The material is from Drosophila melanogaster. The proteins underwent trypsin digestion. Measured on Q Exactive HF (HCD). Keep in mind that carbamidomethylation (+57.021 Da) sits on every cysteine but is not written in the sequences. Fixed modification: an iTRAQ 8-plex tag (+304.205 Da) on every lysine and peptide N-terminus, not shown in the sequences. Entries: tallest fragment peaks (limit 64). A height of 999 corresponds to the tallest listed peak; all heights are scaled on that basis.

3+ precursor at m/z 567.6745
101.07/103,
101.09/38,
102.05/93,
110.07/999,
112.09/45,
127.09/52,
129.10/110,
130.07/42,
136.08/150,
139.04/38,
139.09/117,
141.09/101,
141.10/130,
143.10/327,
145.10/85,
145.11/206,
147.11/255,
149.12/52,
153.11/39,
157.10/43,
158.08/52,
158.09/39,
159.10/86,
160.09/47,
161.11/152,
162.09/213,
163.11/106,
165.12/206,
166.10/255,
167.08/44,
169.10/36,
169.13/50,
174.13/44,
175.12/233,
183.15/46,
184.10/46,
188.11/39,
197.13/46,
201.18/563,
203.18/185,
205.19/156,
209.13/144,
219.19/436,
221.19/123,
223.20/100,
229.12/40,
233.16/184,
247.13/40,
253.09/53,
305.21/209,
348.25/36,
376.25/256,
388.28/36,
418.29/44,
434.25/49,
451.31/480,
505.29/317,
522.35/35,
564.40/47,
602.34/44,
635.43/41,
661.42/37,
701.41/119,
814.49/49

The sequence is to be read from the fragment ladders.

Converting the precursor at m/z 567.6745 (3+) to neutral mass gives 1700.002 Da.

For the y series, read from the C-terminus and start from water plus a proton (19.018):
y1 451.31: +432.29 = K(+304.21)
y2 564.40: +113.09 = L/I
y3 635.43: +71.03 = A
The last y ion falls 1065.58 short of MH+, which corresponds to a gap that this step does not resolve

The b-ion series, read from the N-terminus, with a start of 1.007 (one proton):
b1 376.25: +375.24 = A with the terminal +304.21
b2 505.29: +129.04 = E
b3 602.34: +97.05 = P
b4 701.41: +99.07 = V
b5 814.49: +113.08 = L/I

Joining the ladders at b 814.49 and y 635.43: 252.10 = a gap that may be D + H (this step gives no order)

Partial sequence: AEPVL[252.10 Da]ALK. L stands for leucine or isoleucine, which have the same mass.

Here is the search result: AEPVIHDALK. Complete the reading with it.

252.10: HD, 252.086 by calculation
Its calculated mass is 1700.008 Da, and the precursor gives 1700.002.

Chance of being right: 0.99
Assignments:
mz,ion
451.31,y1
564.40,y2
635.43,y3
376.25,b1
505.29,b2
602.34,b3
701.41,b4
814.49,b5
348.25,a1
102.05,Imm-E
110.07,Imm-H
305.21,whole tag